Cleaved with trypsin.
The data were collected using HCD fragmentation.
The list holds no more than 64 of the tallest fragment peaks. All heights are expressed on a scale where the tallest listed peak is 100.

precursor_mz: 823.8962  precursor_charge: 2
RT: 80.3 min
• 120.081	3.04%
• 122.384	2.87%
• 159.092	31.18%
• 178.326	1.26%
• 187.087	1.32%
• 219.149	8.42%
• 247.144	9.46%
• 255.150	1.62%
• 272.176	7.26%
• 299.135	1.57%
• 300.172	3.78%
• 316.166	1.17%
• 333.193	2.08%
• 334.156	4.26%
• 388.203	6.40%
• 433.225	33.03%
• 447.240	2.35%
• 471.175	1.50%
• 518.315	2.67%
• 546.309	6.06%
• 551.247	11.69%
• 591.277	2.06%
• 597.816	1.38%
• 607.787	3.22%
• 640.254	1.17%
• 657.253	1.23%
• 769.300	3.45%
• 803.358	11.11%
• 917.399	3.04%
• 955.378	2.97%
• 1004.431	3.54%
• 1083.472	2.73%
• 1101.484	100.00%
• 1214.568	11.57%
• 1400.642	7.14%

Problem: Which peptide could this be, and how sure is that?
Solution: VFWLPSNPDEEWK
Probability: 99%

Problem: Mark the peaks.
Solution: 120.081 = Imm-F, 159.092 = Imm-W, 219.149 = a2+, 247.144 = b2+, 272.176 = int. WL-CO, 299.135 = int. PSN, 300.172 = int. WL, 316.166 = y2-NH3+, 333.193 = y2+, 334.156 = int. FW, 433.225 = b3+, 447.240 = int. FWL, 471.175 = int. PDEE, 518.315 = a4+, 546.309 = b4+, 551.247 = y9++, 591.277 = y4+, 607.787 = y10++, 640.254 = int. PSNPDE, 657.253 = int. PDEEW, 803.358 = y6+, 917.399 = y7+, 1004.431 = y8+, 1083.472 = y9-H2O+, 1101.484 = y9+, 1214.568 = y10+, 1400.642 = y11+